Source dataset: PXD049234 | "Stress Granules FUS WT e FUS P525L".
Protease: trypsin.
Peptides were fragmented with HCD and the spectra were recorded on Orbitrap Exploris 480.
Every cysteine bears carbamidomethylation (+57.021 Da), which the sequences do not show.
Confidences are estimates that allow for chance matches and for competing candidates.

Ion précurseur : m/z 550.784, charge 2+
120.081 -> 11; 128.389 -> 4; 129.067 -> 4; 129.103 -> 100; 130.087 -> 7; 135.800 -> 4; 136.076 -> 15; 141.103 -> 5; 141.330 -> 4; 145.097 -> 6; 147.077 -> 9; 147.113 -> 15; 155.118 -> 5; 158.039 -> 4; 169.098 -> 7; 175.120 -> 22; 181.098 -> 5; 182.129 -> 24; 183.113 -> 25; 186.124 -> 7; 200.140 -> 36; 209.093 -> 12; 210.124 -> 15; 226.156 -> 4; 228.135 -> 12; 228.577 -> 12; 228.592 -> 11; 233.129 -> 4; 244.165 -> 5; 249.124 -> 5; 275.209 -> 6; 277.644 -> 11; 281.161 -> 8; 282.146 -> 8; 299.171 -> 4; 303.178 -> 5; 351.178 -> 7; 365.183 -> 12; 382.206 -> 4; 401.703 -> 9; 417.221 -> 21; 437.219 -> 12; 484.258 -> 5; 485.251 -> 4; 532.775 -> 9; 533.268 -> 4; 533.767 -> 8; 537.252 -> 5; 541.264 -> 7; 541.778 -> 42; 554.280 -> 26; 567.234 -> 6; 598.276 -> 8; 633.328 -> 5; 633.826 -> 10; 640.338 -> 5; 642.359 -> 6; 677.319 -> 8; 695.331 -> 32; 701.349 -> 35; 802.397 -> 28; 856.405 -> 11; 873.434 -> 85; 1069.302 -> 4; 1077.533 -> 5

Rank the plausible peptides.
QVATFHNQR
Probability correct: 99%

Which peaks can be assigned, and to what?
F immonium = 120.081, y1 = 175.120, a2 = 200.140, b2-H2O = 210.124, b2 = 228.135, int TF = 249.124, y4++ = 277.644, b3-H2O = 281.161, b3-NH3 = 282.146, b3 = 299.171, y2 = 303.178, y5++ = 351.178, b4-H2O = 382.206, y6++ = 401.703, y3 = 417.221, y7++ = 437.219, y4-NH3 = 537.252, p-H2O++ = 541.778, y4 = 554.280, y5 = 701.349, y6 = 802.397, y7-NH3 = 856.405, y7 = 873.434

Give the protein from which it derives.
Ribosome production factor 1 (RPF1, Q9H9Y2), residues 277 to 285.

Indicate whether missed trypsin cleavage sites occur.
It has none.

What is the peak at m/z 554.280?
mz=554.280; ion=y4; description=the last 4 residues (HNQR), charge 1+